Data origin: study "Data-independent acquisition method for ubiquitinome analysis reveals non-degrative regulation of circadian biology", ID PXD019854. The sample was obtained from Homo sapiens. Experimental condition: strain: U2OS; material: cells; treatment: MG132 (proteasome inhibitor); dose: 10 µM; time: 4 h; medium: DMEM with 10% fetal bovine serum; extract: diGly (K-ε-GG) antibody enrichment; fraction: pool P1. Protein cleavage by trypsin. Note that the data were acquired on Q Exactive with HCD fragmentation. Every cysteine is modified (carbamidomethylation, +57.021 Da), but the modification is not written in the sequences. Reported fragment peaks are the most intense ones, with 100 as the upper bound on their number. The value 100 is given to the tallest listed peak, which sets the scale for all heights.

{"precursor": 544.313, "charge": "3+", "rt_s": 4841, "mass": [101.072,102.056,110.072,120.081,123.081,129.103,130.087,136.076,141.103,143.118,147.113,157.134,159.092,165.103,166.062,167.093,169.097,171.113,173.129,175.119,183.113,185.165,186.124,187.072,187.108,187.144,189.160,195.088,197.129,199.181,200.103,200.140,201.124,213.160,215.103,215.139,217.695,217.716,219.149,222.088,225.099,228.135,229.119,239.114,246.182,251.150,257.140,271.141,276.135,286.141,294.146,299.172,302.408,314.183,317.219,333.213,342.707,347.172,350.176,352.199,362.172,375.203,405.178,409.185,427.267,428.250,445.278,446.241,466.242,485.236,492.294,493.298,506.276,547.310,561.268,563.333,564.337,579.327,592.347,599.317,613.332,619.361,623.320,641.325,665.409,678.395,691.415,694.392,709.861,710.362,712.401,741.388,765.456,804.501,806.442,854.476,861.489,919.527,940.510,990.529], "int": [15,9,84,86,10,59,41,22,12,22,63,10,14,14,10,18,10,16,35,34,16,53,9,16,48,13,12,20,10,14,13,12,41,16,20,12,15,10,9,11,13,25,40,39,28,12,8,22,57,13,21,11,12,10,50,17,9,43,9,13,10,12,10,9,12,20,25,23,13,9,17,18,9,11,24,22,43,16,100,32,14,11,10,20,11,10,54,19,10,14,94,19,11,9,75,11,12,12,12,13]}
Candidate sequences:
* VK[GG]AEGLLDVFQAVK (prob. 98%)
Mods: a diglycine remnant of ubiquitin on K2; Calculated monoisotopic mass: 1629.9090 Da; Intensity explained: 40%; Source protein: Receptor-type tyrosine-protein phosphatase epsilon (PTPRE, P23469); Protein's organism: Homo sapiens
Fragment matches: immonium Q 101.07, immonium E 102.06, immonium F 120.08, y1-H2O 129.10, y1-NH3 130.09, y1 147.11, y2 246.18, internal QAV 299.17, y3 317.22, internal FQA 347.17, internal DVF 362.17, internal VFQ 375.20, y4-H2O 427.27, y4-NH3 428.25, y4 445.28, internal VFQA 446.24, y5 592.35, b5 599.32, y6 691.42, b6-H2O 694.39, b6 712.40, y7 806.44, y8 919.53, b8 940.51